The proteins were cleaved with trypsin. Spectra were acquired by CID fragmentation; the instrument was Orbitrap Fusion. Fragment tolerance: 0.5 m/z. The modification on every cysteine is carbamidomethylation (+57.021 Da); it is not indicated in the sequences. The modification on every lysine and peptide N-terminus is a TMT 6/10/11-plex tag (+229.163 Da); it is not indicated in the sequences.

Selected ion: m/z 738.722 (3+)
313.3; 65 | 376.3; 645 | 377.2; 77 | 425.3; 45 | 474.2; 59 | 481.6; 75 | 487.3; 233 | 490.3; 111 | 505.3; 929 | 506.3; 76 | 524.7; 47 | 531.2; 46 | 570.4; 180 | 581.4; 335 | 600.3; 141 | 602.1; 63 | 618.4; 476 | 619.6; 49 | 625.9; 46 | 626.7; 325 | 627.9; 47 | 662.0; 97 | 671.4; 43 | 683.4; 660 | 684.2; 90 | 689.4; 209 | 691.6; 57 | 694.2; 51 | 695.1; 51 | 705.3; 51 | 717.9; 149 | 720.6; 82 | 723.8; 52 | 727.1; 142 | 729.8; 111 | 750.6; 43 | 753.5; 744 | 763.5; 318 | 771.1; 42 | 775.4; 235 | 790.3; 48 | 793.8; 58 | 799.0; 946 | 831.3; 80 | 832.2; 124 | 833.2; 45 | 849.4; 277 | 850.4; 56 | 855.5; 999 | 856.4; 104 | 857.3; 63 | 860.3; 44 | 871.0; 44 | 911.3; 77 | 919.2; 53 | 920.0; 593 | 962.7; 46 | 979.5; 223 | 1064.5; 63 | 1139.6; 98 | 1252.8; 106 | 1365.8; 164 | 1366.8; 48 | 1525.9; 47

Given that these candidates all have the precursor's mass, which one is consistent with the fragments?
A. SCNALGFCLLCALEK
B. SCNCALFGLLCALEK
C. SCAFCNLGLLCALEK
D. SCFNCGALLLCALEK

The answer is A.

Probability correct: 99%
Fragment annotation: 376.3 [y1]; 505.3 [y2]; 618.4 [y3]; 689.4 [y4]; 849.4 [y5]; 425.3 [y5++]; 962.7 [y6]; 720.6 [y10++]; 775.4 [b5]; 979.5 [b7]; 490.3 [b7++]; 1139.6 [b8]; 570.4 [b8++]; 1252.8 [b9]; 626.7 [b9++]; 1365.8 [b10]; 683.4 [b10++]; 1525.9 [b11]; 763.5 [b11++]; 799.0 [b12++]; 855.5 [b13++]; 920.0 [b14++]; 487.3 [y2-H2O]; 600.3 [y3-H2O]; 671.4 [y4-H2O]; 377.2 [y1 iso1]; 506.3 [y2 iso1]; 619.6 [y3 iso1]; 850.4 [y5 iso1]; 1366.8 [b10 iso1]